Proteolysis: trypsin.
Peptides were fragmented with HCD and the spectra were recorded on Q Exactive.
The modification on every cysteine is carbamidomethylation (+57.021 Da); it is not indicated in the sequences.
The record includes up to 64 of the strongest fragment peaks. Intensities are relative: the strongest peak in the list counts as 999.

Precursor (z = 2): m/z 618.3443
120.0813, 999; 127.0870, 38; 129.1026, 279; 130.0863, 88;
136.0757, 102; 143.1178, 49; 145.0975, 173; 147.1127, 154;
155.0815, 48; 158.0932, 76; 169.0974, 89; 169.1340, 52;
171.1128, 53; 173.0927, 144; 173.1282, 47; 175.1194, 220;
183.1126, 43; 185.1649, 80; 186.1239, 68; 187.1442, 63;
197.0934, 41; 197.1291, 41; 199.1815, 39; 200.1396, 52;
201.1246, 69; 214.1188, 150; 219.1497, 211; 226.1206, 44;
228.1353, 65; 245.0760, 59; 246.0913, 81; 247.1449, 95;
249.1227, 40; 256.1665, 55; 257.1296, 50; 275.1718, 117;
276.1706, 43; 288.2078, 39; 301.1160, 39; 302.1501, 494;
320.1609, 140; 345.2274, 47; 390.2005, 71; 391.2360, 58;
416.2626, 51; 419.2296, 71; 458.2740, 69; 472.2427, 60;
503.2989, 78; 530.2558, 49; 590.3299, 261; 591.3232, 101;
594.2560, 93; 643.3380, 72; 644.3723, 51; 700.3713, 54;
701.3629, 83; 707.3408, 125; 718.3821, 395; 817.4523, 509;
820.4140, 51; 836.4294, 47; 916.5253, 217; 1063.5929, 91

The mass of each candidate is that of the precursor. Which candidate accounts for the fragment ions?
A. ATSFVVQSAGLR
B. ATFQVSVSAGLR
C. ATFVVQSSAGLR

C. The counts of b and y ions that match are 8 for A, 10 for B and 14 for C.

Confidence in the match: 90%
Peak identities: [(120.08, "imm. F"), (143.12, "int(GL-CO)"), (145.10, "a2+"), (155.08, "b2-H2O+"), (158.09, "y1-NH3+"), (171.11, "int(GL)"), (173.09, "b2+"), (175.12, "y1+"), (200.14, "int(VQ-CO)"), (219.15, "int(FV-CO)"), (228.14, "int(VQ)"), (247.14, "int(FV)"), (249.12, "int(TF)"), (288.21, "y2+"), (302.15, "b3-H2O+"), (320.16, "b3+"), (345.23, "y3+"), (391.24, "a4+"), (416.26, "y4+"), (419.23, "b4+"), (503.30, "y5+"), (590.33, "y6+"), (700.37, "y7-H2O+"), (701.36, "y7-NH3+"), (718.38, "y7+"), (817.45, "y8+"), (820.41, "b8+"), (916.53, "y9+"), (1063.59, "y10+")]